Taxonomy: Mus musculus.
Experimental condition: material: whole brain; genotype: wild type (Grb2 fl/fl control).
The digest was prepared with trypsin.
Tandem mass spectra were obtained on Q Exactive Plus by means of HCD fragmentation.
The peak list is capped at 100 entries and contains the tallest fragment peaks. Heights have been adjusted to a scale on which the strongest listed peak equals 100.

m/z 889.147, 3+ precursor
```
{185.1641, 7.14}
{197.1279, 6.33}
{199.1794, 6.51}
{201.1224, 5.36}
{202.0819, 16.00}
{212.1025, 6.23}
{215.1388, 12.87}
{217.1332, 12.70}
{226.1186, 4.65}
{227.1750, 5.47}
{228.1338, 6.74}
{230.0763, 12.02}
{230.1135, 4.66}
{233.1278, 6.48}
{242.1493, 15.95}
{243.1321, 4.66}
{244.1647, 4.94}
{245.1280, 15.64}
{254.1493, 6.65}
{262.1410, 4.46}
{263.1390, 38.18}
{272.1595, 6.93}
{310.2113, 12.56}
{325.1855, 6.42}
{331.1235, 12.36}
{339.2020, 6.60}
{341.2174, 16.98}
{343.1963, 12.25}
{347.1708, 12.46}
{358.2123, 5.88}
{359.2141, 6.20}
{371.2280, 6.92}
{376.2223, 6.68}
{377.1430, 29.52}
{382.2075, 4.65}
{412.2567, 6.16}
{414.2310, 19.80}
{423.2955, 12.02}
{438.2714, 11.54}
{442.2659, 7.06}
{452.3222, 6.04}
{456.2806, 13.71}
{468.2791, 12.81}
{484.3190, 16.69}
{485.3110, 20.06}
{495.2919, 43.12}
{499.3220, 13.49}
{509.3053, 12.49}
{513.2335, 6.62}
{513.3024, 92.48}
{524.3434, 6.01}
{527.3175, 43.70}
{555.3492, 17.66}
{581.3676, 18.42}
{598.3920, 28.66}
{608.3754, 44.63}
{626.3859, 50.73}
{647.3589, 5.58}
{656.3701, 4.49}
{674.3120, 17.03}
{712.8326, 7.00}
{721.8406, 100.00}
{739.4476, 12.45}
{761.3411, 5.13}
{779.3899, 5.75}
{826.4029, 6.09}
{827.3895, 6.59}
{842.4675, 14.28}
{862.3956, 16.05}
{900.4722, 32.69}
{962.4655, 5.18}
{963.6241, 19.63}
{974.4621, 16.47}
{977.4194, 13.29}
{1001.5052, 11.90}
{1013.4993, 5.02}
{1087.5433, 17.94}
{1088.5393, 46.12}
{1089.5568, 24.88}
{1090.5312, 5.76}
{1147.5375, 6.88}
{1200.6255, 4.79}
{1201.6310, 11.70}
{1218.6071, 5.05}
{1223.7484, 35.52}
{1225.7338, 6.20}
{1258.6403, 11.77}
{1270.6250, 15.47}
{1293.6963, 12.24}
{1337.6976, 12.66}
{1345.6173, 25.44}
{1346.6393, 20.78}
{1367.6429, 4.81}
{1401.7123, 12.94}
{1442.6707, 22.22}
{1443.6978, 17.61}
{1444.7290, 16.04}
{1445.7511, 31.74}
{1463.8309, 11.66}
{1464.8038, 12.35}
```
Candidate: KPLLPSLTLPYPPTGLDTSPGESER
Estimated confidence: highly likely, 90%
Intensity explained: 18%
Taxon: Mus musculus
Precursor neutral mass: 2664.419 Da
Order taken from the database: K1-L4, P5-L9, P10-Y11, P13-T14, G15-L16, P20-R25
Fragment assignments: 452.3222 [b4], 674.3120 [y6], 712.8326 [y14-H2O++], 721.8406 [y14++], 761.3411 [y7], 862.3956 [y8], 963.6241 [b9], 977.4194 [y9], 1147.5375 [y11], 1223.7484 [b11], 1345.6173 [y13], 1442.6707 [y14]